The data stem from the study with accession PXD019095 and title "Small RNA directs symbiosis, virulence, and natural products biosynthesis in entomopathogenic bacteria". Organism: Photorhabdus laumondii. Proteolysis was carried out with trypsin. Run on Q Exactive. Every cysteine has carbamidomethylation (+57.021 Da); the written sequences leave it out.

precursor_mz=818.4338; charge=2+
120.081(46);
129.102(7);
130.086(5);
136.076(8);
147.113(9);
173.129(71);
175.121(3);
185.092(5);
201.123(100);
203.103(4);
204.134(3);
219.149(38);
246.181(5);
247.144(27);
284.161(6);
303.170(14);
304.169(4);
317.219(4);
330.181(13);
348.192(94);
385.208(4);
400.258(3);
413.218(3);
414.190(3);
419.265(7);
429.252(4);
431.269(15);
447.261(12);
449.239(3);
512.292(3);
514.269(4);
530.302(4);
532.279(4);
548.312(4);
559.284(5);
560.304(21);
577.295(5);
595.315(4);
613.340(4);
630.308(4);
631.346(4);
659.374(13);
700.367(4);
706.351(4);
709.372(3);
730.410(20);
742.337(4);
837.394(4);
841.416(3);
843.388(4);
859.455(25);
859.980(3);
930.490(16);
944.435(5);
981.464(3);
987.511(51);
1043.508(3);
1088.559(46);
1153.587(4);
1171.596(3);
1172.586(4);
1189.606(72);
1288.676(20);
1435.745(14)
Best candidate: TVFVTTGAEAVENAVK
Confidence: 0.99
Mods: none; Theoretical neutral mass: 1634.8516 Da; Mass error: +0.9 ppm; Intensity explained: 85%; Bond coverage: 13 of 15; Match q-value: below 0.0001; Source protein: 4-aminobutyrate--2-oxoglutarate transaminase (GPY51_03980, A0A6L9JJV2); Location: 104-119; Organism: Photorhabdus laumondii
Ions assigned: 120.081 -> F immonium; 129.102 -> y1-H2O; 130.086 -> y1-NH3; 147.113 -> y1; 173.129 -> a2; 185.092 -> int TT-H2O; 201.123 -> b2; 203.103 -> int TT; 219.149 -> int VF-CO; 246.181 -> y2; 247.144 -> int VF; 317.219 -> y3; 330.181 -> b3-H2O; 348.192 -> b3; 419.265 -> a4; 429.252 -> b4-H2O; 447.261 -> b4; 449.239 -> int FVTT; 530.302 -> b5-H2O; 548.312 -> b5; 560.304 -> y5; 631.346 -> b6-H2O; 659.374 -> y6; 709.372 -> y14-H2O++; 730.410 -> y7; 859.455 -> y8; 930.490 -> y9; 987.511 -> y10; 1088.559 -> y11; 1171.596 -> y12-H2O; 1172.586 -> y12-NH3; 1189.606 -> y12; 1288.676 -> y13; 1435.745 -> y14